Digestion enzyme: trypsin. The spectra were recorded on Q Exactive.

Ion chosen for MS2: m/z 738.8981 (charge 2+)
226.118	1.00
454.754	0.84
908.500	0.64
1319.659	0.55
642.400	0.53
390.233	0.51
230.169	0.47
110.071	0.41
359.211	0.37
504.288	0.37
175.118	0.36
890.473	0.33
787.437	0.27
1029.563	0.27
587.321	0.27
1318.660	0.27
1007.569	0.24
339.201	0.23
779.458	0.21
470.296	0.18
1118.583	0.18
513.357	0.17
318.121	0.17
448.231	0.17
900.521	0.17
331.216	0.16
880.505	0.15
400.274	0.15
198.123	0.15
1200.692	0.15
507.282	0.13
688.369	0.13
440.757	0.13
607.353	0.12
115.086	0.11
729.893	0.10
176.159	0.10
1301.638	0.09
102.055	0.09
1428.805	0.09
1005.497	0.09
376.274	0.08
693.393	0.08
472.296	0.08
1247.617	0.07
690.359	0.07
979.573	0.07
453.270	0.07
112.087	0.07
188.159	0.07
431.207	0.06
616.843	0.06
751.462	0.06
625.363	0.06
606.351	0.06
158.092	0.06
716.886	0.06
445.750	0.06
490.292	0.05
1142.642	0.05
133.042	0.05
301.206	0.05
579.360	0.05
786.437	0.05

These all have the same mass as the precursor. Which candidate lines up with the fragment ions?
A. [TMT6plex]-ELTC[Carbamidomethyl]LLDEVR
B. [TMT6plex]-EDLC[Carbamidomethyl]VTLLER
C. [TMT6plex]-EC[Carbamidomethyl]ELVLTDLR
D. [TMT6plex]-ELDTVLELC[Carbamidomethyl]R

[TMT6plex]-ELDTVLELC[Carbamidomethyl]R, option D. Ion matches (b and y): 5 for A, 6 for B, 3 for C and 14 for D.

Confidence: very high
Ion assignments:
mz,ion
175.118,y1
448.231,y3
690.359,y5
890.473,y7
1005.497,y8
1118.583,y9
359.211,b1
472.296,b2
587.321,b3
688.369,b4
787.437,b5
900.521,b6
1029.563,b7
1142.642,b8
158.092,y1-NH3
318.121,y2-NH3
431.207,y3-NH3
331.216,a1
729.893,prec-H2O++
102.055,E immonium
112.087,R-NH3 immonium
133.042,C(cam) immonium
230.169,cleaved tag